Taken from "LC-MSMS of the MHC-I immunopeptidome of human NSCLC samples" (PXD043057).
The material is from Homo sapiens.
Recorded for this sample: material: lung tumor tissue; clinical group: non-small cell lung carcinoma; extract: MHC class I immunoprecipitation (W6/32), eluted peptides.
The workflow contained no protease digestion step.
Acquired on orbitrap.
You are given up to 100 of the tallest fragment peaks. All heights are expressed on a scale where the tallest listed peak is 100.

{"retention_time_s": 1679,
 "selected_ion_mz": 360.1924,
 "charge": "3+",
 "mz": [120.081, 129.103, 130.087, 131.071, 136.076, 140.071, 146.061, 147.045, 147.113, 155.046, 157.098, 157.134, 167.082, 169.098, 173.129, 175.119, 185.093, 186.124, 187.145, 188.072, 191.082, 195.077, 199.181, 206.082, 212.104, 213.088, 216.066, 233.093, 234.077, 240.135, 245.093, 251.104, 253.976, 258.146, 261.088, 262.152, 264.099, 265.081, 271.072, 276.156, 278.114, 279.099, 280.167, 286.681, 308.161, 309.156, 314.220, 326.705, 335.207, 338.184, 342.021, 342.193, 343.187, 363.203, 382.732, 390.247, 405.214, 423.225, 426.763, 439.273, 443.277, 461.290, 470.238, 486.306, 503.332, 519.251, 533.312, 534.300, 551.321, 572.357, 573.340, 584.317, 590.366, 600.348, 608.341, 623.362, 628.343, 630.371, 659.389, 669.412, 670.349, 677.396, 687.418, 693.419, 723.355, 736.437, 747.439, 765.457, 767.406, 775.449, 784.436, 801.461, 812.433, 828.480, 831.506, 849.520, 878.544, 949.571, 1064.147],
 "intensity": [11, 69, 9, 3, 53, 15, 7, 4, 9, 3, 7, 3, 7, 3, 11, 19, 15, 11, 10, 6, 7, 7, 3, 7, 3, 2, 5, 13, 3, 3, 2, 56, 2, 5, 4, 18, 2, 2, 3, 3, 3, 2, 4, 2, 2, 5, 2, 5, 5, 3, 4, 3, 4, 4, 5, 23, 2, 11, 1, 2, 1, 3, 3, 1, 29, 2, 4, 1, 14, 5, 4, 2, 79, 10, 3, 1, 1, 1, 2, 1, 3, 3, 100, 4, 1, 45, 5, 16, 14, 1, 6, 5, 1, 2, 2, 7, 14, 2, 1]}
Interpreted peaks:
ion	m/z
imm(Y)	136.076
y1	175.119
b2-17	261.088
y2	262.152
b2	278.114
y5-18^2+	286.681
y6-18^2+	335.207
y3	390.247
y4-17	486.306
y4	503.332
y5-18	572.357
y5-17	573.340
y5	590.366
y6-18	669.412
y6	687.418
y7-17	784.436
y7	801.461
Sequence: NYNPSLKSR
ID confidence: secure, 99%
Precursor mass error: -1.2 ppm; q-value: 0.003; Neutral mass: 1077.555 Da; Order taken from the database: N1-Y2